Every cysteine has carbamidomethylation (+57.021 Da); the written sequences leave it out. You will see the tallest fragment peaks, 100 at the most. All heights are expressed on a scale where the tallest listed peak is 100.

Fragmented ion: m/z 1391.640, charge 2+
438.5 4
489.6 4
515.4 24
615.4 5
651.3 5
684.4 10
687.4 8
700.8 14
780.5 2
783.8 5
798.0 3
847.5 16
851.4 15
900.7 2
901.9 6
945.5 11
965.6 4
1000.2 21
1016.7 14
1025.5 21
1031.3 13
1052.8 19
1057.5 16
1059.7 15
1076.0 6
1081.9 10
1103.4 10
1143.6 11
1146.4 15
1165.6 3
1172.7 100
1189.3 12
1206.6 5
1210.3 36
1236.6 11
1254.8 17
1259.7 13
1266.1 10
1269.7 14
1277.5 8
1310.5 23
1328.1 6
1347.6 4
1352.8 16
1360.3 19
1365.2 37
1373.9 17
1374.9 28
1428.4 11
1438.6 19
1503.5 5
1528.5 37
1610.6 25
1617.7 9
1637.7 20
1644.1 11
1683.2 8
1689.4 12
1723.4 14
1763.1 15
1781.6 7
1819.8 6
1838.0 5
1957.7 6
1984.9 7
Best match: (+26.02)-LLEDGEDFNLGDALDSSNSM(+15.99)QTIQK
Confidence: fairly confident
PTMs: an acetaldehyde adduct on the N-terminus and oxidation on M20 | Bond coverage: 10 of 24 | Source protein: Keratin, type I cytoskeletal 18 (KRT18, P05783) | Position in protein: 383-407 | Taxon: Homo sapiens | Observed mass: 2781.265 Da
Ions assigned:
y7: 851.4
y8: 965.6
y11: 1254.8
y12 2+: 684.4
y13: 1438.6
y15: 1610.6
y17: 1838.0
y18: 1984.9
y21 2+: 1143.6
b8: 945.5
b9: 1059.7
b10: 1172.7
b14: 1528.5
y11-H2O: 1236.6
y17-H2O: 1819.8
b7-H2O: 780.5

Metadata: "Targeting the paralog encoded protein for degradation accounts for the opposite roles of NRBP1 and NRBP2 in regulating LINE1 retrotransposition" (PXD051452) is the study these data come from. The sample was sourced from Homo sapiens. CHAPS lysis, anti-NRBP1/2 or IgG immunoprecipitation on Protein G Dynabeads, 4–12% Bis-Tris gel, in-gel trypsin digestion; nanoLC C18 on LTQ Orbitrap XL (TOP5) or Orbitrap Elite (TOP25), data-dependent acquisition. The sample: strain: MCF-7; material: cells; extract: immunoprecipitate, in-gel trypsin digest. Protein cleavage by trypsin. Fragment masses are of low resolution, good to about 0.5 m/z.